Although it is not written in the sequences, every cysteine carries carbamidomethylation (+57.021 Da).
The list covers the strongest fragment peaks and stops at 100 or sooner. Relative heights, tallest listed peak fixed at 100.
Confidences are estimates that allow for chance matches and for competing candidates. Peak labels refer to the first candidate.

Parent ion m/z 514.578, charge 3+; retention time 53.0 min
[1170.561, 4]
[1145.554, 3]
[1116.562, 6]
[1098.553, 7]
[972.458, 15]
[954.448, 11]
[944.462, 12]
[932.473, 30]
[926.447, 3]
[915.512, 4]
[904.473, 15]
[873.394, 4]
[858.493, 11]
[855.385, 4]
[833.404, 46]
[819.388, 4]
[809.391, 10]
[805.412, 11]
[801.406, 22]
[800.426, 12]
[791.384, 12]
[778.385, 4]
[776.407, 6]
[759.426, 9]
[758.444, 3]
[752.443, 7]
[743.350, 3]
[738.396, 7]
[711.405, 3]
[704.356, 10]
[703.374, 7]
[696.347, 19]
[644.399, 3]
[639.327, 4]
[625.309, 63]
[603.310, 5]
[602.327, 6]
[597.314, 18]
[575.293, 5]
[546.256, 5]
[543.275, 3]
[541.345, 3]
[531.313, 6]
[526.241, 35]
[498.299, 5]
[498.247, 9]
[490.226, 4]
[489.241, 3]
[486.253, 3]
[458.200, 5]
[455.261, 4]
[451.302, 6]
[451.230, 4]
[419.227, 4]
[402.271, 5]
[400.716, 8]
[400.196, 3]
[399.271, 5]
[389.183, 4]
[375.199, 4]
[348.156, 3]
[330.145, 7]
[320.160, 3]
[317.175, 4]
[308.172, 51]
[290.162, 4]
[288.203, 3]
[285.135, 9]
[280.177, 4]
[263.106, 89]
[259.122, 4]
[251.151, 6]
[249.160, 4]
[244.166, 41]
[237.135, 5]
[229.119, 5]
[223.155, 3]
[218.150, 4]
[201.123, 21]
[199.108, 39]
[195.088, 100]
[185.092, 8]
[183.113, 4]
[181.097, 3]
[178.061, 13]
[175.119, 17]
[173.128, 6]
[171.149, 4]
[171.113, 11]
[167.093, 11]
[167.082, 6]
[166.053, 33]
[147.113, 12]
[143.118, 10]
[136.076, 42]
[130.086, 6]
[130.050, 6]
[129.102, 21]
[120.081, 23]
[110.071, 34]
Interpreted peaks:
- 166.053: y_1 +M[+15.9949]
- 263.106: y_2 +P
- 195.088: b_2 +GH
- 308.172: b_3 +I
- 696.347: b_7
- 833.404: b_8 +H
- 932.473: b_9 +V
- 1116.562: b_11 +PS
- 199.108: y_2-CH4SO
- 546.256: y_5-CH4SO
- 1170.561: y_11-CH4SO
- 290.162: b_3-H2O
- 1098.553: b_11-H2O
- 167.093: a_2
- 280.177: a_3
- 805.412: a_8
- 904.473: a_9
- 330.145: internal PSY-H2O
- 348.156: internal PSY
- 389.183: internal PGAY
- 400.196: internal YHV
- 526.241: internal PGAYH
- 625.309: internal PGAYHV
- 110.071: imm H
- 136.076: imm Y
Proposed sequence: GHIPGAYHVPSYPM[+15.9949], confident, 99%
PTMs: oxidation on M14; Chemical formula: C71H100N18O19S; Monoisotopic mass: 1540.7133 Da; Matched intensity: 54%; Cleavage: one end was not made by the enzyme

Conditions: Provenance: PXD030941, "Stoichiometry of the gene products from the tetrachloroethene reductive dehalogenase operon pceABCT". Proteins were subjected to digestion with trypsin. Tandem mass spectra were obtained on Orbitrap Exploris 480.